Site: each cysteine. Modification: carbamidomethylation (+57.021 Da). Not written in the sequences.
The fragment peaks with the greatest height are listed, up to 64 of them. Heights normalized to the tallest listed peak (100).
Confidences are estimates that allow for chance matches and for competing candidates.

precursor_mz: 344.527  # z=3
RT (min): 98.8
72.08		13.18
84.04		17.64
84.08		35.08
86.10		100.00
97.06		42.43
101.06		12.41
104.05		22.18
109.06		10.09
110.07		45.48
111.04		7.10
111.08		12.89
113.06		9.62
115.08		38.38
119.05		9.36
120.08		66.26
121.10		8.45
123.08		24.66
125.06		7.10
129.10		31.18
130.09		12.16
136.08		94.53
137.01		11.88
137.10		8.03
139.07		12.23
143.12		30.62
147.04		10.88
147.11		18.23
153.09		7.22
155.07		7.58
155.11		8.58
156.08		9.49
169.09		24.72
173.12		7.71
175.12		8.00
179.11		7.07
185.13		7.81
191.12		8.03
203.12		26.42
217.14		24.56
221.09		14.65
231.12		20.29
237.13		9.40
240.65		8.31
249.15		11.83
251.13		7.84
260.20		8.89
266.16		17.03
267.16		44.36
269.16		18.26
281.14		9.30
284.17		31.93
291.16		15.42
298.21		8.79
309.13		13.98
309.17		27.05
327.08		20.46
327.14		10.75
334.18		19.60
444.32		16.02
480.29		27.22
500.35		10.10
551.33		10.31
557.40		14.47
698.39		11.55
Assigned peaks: y1 +K (147.11); y2 +H (284.17); y4 +PV (480.29); y4^2 (240.65); y5 +A (551.33); y6 +F (698.39); b2 +YG (221.09); b3 +L (334.18); y1-H2O (129.10); y1-NH3 (130.09); y2-H2O (266.16); immonium V (72.08); immonium K-NH3 (84.08); immonium L/I (86.10); immonium H (110.07); immonium F (120.08); immonium Y (136.08)
Proposed peptide: YGLFAPVHK, 99%
Mods: none
Bonds covered: 6 of 8
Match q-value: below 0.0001
Order not fixed by the main ion series: Y1-G2, P6-V7

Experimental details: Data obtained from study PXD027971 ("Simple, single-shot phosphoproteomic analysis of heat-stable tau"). The study's record names Macaca mulatta and Rattus norvegicus. The sample: material: dorsolateral prefrontal cortex; time: 19.5 years of age; age group: aged, low tau phosphorylation; extract: heat-stable fraction, total lysate (unenriched). Enzyme: trypsin. Acquisition instrument: Q Exactive.